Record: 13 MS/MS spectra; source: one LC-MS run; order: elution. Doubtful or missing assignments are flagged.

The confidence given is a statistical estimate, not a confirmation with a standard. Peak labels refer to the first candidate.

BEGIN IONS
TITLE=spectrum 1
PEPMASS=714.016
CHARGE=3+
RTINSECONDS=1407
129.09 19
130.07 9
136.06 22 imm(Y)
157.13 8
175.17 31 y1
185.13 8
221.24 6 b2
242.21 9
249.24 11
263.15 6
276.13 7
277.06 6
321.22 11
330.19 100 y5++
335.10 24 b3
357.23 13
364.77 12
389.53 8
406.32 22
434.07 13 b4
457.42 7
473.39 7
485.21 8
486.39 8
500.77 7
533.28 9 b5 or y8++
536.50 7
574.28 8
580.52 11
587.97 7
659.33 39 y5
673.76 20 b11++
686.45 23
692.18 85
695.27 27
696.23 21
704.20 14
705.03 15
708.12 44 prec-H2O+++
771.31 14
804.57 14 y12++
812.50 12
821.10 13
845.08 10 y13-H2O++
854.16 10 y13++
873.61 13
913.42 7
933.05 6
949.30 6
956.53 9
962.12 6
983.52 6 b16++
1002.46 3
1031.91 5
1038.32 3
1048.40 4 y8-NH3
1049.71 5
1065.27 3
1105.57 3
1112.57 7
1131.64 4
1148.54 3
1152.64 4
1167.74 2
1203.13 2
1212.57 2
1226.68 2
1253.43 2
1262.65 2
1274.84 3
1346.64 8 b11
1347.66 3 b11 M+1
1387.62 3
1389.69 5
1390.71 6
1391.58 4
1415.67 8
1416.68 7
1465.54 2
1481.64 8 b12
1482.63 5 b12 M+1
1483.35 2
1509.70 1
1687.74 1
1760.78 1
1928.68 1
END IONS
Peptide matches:
* YGNVVHLYERDC[Dioxidation]SIQRR: probable
Theoretical neutral mass: 2139.0280 Da
Cleavages seen: 7 of 16
Neutral mass: 2139.026 Da
Order not fixed by the main ion series: Y1-G2, H6-D11, S13-R16

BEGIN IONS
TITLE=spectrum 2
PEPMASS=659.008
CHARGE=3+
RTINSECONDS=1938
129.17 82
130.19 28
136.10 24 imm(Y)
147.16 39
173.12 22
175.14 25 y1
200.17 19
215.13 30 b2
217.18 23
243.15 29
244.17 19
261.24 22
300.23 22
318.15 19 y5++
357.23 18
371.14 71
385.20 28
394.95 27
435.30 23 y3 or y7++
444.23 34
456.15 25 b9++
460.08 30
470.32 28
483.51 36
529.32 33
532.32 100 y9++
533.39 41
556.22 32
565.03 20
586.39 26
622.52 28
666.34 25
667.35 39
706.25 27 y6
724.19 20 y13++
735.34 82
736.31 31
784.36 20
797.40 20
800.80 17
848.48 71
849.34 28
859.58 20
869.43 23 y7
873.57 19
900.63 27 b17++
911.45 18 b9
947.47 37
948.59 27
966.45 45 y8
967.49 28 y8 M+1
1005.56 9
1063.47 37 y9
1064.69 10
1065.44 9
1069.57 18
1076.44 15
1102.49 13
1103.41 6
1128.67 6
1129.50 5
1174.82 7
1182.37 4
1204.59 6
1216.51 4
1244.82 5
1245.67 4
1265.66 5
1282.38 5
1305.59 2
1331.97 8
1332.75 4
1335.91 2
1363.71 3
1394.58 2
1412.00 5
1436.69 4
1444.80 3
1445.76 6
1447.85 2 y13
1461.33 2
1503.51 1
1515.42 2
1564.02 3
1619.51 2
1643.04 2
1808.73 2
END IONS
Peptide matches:
* VDSKPQGAQPPYATVPYR with an M+1 precursor: secure
Theoretical neutral mass: 1973.0007 Da
Cleavages seen: 8 of 17
Neutral mass: 1974.002 Da (M+1 peak)
Order not fixed by the main ion series: V1-D2, S3-P5, Q6-Q9, T14-Y17

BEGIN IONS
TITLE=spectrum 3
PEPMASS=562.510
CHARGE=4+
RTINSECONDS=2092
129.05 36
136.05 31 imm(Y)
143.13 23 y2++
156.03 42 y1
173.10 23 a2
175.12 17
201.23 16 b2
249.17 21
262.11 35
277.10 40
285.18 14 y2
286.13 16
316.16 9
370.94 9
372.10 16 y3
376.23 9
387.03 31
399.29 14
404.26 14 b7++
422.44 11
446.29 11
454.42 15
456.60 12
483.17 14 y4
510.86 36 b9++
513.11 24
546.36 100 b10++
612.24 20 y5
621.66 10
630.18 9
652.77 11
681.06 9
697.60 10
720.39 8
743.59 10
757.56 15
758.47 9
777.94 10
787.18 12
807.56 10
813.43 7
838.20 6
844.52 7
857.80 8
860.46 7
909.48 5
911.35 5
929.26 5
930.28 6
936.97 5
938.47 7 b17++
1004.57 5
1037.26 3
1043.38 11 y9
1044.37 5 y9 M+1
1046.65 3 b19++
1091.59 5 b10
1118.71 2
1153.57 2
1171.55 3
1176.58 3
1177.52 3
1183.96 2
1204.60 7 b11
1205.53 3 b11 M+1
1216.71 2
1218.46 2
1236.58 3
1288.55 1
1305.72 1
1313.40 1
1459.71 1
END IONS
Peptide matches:
* SLFHNAHVNALPNGYEE[Dehydrated]SEH: uncertain
* SLFHNAHVNALPNGYE[Dehydrated]ESEH: outside chance
The peaks do not settle the modification site.
Neutral mass: 2246.011 Da

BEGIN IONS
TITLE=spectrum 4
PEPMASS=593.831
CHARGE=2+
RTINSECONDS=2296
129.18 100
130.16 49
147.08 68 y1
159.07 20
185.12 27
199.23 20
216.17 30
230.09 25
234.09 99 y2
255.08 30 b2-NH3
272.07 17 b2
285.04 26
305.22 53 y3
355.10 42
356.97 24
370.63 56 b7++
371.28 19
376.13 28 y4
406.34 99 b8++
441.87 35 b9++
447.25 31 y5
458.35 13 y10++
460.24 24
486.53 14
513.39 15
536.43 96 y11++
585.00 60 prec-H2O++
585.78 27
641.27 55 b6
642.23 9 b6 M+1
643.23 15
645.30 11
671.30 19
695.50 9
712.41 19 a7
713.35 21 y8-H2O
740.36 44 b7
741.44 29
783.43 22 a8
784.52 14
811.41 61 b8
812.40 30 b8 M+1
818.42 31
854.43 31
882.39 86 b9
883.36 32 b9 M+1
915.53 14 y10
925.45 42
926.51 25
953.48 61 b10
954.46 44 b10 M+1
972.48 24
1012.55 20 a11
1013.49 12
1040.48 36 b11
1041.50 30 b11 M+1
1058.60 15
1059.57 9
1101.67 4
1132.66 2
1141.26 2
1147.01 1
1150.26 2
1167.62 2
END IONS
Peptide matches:
* DRIAGQVAAASK: secure
Theoretical neutral mass: 1185.6466 Da
Cleavages seen: 8 of 11
Neutral mass: 1185.647 Da
Order not fixed by the main ion series: I3-Q6

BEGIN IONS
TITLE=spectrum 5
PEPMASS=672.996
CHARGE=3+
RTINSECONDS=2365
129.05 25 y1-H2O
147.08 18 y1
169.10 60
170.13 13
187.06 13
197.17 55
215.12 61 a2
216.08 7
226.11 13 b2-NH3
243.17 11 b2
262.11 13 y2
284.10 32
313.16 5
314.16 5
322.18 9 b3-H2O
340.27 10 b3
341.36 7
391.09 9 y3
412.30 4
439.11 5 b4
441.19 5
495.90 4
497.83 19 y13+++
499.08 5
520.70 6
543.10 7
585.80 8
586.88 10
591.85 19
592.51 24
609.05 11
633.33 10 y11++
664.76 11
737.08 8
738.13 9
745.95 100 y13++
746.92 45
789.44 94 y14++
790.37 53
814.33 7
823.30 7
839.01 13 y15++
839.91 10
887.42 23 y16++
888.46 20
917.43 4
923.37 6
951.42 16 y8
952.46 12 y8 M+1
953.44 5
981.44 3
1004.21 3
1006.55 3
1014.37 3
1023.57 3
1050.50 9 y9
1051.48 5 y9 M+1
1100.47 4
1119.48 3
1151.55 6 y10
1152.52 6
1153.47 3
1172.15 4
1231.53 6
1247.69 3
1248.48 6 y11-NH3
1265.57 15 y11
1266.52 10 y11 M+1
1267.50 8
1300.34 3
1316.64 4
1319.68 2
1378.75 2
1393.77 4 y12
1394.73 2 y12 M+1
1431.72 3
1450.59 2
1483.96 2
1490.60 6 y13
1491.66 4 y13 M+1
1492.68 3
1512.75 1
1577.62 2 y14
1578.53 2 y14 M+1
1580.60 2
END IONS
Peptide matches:
* Q[Deamidated]LPVSPQNTVSVRCDEDK with an M+1 precursor: probable
Theoretical neutral mass: 2014.9630 Da
Cleavages seen: 12 of 17
Neutral mass: 2015.966 Da (M+1 peak)
Order not fixed by the main ion series: Q1-L2, S11-D15

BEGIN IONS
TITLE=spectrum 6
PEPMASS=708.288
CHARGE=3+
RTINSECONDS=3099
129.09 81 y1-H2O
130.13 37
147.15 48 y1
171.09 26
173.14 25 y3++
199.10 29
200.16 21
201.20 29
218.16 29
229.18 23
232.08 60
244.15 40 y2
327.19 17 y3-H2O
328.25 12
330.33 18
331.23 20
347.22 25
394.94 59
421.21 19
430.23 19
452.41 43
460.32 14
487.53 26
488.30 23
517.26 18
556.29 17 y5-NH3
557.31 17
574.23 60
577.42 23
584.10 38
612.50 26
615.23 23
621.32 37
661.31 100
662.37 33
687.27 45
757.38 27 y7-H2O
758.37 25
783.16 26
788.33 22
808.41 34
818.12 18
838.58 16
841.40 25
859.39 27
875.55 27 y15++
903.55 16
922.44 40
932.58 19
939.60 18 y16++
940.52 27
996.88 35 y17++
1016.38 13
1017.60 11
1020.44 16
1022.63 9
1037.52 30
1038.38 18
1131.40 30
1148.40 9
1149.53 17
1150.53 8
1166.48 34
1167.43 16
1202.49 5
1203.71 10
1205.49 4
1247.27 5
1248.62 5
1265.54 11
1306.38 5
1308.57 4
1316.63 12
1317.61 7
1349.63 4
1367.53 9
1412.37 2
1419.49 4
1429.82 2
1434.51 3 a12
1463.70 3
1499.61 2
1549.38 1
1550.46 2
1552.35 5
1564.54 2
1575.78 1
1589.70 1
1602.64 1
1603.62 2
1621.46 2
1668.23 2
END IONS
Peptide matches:
* EDQEEEDDDIEDSVETPK with an M+1 precursor: secure
Theoretical neutral mass: 2120.8393 Da
Cleavages seen: 6 of 17
Neutral mass: 2121.842 Da (M+1 peak)
Order not fixed by the main ion series: E4-E15

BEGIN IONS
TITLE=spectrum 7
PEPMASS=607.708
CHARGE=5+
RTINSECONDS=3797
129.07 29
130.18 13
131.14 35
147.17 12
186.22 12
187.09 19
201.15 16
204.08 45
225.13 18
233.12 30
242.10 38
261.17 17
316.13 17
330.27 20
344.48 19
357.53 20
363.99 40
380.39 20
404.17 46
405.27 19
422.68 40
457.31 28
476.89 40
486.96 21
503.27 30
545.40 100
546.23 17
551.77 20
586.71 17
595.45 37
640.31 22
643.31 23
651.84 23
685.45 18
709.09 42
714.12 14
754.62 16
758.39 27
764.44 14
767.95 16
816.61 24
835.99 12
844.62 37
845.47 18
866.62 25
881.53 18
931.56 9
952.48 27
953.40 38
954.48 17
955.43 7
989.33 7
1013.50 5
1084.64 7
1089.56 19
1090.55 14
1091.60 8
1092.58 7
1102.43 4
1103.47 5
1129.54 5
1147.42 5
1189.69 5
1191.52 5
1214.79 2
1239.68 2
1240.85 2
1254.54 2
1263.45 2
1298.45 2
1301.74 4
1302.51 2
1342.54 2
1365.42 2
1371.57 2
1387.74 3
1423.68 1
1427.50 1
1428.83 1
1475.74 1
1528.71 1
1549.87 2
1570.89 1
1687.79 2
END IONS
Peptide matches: no reliable match
Neutral mass: 3033.504 Da

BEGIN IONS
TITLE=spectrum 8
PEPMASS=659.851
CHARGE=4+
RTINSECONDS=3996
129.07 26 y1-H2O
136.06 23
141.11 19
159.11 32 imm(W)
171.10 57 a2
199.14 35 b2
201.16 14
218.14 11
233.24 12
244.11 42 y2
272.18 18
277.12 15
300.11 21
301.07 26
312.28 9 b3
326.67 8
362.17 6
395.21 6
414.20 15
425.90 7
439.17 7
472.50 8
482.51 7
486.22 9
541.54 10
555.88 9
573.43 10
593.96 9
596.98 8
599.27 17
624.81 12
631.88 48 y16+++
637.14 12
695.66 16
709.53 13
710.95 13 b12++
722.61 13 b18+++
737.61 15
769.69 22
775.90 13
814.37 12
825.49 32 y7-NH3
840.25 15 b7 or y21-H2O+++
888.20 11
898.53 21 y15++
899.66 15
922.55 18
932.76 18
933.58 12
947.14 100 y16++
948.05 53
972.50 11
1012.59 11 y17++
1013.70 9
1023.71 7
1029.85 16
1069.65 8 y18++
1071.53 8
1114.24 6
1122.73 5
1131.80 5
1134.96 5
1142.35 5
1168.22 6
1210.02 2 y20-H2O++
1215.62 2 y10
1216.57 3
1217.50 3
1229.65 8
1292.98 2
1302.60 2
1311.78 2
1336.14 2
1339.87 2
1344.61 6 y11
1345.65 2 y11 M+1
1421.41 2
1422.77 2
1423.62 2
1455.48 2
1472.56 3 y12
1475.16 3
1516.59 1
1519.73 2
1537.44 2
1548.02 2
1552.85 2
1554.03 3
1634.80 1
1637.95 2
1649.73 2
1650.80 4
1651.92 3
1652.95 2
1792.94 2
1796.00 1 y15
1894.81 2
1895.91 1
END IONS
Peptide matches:
* VVIWNMPPILKEEDEKNENIPK with an M+1 precursor: secure
Theoretical neutral mass: 2634.3727 Da
Cleavages seen: 11 of 21
Neutral mass: 2635.375 Da (M+1 peak)
Order not fixed by the main ion series: P8-L10, E13-E18, N19-I20, P21-K22

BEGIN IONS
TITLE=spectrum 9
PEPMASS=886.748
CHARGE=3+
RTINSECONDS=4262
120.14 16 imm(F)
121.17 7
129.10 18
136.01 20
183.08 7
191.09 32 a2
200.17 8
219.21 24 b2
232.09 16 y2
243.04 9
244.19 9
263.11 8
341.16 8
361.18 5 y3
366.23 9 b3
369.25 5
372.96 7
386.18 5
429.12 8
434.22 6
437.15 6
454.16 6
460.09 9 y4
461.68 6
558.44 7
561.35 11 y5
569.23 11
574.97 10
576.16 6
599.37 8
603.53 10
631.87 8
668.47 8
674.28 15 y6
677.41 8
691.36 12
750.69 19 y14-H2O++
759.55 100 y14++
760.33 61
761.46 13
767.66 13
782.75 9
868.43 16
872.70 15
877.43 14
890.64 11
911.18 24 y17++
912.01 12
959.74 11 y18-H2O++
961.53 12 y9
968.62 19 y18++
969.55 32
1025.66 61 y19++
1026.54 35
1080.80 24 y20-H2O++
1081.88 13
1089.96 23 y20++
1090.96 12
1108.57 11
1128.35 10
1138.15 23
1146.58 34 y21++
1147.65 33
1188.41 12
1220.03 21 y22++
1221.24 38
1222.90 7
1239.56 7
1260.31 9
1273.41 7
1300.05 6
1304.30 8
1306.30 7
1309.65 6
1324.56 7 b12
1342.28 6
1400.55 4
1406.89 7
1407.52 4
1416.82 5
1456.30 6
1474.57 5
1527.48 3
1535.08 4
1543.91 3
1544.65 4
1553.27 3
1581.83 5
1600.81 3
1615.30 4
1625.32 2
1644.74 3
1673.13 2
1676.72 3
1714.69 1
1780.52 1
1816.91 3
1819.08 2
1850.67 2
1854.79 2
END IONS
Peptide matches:
* AFFNQNDTSDPSRDTCAILTVEGR with an M+1 precursor: secure
Theoretical neutral mass: 2656.2187 Da
Cleavages seen: 14 of 23
Neutral mass: 2657.222 Da (M+1 peak)
Order not fixed by the main ion series: A1-F2, T8-D10, P11-S12, R13-T15, C16-I18, G23-R24

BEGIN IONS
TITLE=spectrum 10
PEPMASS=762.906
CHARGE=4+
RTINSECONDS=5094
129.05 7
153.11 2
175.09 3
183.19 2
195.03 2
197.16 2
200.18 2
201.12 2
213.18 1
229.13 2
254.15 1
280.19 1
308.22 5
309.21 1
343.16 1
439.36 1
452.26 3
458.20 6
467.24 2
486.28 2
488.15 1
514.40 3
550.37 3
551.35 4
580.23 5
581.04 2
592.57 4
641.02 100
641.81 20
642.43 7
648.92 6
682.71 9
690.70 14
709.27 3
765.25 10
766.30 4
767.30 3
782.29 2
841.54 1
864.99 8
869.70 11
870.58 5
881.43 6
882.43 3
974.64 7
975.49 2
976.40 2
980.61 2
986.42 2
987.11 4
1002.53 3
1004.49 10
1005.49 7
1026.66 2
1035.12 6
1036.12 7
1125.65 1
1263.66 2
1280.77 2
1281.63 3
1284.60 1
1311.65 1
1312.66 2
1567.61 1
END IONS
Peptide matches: unknown
Neutral mass: 3047.595 Da

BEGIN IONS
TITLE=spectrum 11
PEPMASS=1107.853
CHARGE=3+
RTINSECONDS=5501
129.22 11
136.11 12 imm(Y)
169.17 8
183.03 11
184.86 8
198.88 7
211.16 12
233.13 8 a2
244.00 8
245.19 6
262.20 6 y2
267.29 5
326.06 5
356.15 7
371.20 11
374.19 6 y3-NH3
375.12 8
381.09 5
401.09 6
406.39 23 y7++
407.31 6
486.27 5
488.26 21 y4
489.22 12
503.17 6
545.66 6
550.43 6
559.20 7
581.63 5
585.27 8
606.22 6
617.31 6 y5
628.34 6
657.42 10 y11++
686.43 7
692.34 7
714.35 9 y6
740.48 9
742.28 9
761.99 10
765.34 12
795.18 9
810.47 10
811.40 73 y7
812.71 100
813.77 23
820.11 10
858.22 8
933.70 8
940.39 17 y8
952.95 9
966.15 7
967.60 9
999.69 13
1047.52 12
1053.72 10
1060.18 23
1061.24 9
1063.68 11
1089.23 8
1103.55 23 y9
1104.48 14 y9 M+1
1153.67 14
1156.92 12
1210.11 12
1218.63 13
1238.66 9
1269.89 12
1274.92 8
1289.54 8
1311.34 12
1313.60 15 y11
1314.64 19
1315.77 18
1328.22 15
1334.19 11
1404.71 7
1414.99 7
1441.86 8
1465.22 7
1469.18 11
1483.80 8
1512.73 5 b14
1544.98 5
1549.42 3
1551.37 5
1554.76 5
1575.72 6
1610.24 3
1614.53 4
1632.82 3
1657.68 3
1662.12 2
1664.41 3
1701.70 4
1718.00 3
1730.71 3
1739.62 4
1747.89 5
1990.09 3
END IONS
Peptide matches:
* IFEQIEEGDHAGSVFFSNPLYEPPEPESR with an M+1 precursor: probable
Theoretical neutral mass: 3319.5310 Da
Cleavages seen: 9 of 28
Neutral mass: 3320.537 Da (M+1 peak)
Order not fixed by the main ion series: I1-V14, F15-N18, P19-L20, P26-E27, S28-R29

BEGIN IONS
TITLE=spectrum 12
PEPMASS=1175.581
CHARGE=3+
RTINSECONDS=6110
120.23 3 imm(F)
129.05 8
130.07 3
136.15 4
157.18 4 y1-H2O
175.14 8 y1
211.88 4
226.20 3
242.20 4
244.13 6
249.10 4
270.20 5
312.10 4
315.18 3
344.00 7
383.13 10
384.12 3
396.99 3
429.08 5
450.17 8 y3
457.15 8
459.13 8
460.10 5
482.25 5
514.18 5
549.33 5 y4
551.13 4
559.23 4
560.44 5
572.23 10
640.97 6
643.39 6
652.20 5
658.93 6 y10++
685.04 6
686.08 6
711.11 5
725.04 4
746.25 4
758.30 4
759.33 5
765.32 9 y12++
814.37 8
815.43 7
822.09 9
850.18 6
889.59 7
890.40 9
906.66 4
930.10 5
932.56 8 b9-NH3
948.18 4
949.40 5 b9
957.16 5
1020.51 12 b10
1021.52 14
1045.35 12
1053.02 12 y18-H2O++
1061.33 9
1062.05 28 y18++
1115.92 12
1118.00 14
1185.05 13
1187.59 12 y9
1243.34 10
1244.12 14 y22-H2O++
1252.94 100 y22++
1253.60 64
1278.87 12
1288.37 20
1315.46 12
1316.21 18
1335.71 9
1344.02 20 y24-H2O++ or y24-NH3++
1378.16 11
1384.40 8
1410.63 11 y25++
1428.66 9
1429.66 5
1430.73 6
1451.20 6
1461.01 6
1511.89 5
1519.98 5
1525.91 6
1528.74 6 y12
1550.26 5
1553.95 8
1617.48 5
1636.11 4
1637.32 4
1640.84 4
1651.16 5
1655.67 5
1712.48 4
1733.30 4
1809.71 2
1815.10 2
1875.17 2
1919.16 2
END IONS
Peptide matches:
* ITFSGEADQAPGVEPGDIVLVLQ[Deamidated]EQDHEVFQR: favoured
Neutral mass: 3523.721 Da

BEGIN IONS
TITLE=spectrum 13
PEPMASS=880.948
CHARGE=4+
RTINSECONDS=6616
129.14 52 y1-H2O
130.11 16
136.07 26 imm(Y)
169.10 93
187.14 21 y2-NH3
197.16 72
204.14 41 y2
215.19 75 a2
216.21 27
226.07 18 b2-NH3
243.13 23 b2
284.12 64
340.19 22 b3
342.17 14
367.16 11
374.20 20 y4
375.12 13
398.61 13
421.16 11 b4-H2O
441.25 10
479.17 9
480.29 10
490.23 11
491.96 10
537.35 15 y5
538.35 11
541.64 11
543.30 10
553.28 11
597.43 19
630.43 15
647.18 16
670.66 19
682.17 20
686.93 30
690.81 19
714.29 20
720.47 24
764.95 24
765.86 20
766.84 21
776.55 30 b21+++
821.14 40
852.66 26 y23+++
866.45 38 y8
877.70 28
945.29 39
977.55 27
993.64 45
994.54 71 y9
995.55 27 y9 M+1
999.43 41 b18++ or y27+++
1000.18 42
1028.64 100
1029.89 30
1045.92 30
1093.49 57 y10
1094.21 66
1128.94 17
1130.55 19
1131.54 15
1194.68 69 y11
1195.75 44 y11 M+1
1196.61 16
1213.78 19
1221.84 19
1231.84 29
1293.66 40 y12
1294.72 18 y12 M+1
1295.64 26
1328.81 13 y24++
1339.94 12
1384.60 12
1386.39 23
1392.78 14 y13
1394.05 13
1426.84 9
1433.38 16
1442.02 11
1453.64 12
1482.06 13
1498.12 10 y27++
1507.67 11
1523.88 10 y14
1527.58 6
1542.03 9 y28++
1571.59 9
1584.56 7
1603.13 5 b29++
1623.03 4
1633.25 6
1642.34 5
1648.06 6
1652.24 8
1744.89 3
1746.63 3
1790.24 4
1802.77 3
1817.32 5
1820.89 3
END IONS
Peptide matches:
* Q[Deamidated]LPVSPQNTVSVRCDEDKMVVTVQTDLYGIGK: secure
Theoretical neutral mass: 3519.7589 Da
Cleavages seen: 17 of 31
Neutral mass: 3519.763 Da
Order not fixed by the main ion series: Q1-L2, P6-N8, V10-K18, T25-L27, G31-K32

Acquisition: The biological material was derived from Xenopus laevis. Experimental condition: material: egg extract; extract: biotinylated H3.3 N-terminal tail peptide pull-down, streptavidin beads. The sample was digested using trypsin. Setup: Orbitrap Fusion, HCD. Fragment tolerance: 0.5 m/z.